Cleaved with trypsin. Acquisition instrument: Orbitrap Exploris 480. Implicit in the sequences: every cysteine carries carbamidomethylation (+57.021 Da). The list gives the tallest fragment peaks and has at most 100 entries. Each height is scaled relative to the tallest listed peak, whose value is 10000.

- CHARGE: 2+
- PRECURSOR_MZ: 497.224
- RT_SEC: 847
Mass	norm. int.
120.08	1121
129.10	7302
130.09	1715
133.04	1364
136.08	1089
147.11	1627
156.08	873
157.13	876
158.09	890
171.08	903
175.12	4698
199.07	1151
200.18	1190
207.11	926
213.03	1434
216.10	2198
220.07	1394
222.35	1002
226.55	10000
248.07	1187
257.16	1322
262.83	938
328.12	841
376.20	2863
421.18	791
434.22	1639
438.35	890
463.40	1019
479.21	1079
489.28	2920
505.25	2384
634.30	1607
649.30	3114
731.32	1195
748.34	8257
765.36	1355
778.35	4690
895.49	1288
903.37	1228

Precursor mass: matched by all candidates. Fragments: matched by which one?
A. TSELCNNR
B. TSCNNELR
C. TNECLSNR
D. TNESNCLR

The answer is TNECLSNR, option C.

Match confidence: 99%
Fragment ions: 175.12 -> y1, 376.20 -> y3, 489.28 -> y4, 649.30 -> y5, 778.35 -> y6, 216.10 -> b2, 158.09 -> y1-NH3, 199.07 -> b2-NH3, 328.12 -> b3-NH3, 133.04 -> immonium C(cam)